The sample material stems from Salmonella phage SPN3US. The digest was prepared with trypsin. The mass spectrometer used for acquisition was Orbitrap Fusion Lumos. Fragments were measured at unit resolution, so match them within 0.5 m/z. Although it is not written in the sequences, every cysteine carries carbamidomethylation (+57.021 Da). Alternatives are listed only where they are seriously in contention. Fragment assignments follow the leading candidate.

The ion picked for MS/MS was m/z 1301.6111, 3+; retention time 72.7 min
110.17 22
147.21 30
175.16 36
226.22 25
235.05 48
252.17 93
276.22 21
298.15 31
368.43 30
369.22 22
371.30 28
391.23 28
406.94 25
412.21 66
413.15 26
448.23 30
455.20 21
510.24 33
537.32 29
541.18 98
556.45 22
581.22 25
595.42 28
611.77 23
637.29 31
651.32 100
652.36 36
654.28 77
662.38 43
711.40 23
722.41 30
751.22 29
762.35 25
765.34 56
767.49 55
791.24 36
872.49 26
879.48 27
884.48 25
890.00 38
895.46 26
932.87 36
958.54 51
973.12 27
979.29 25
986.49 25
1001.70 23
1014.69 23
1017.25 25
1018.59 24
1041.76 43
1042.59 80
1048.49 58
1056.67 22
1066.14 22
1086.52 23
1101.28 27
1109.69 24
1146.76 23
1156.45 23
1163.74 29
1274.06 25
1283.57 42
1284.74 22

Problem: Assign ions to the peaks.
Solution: y1 147.21 | y2 276.22 | y4 448.23 | y6 662.38 | y7 791.24 | y10 1048.49 | y11 1163.74 | b2 252.17 | b3 412.21 | b4 541.18 | b5 654.28 | b6 767.49 | b7 895.46 | b12++ 711.40 | b15++ 890.00 | b16++ 958.54 | b19++ 1101.28 | y8-H2O 872.49 | b18-H2O++ 1056.67 | immonium H 110.17 | b3 isotope 413.15

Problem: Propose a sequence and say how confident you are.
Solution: NHCEILQGNAHFIDEHTLALECHDGTVETLTAEK - very strong, 99%

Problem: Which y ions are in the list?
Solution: y1, y2, y4, y6, y7, y10 and y11.

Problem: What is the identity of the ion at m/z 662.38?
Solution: Peak m/z 662.38 -> y6: the last 6 residues (TLTAEK), charge 1+.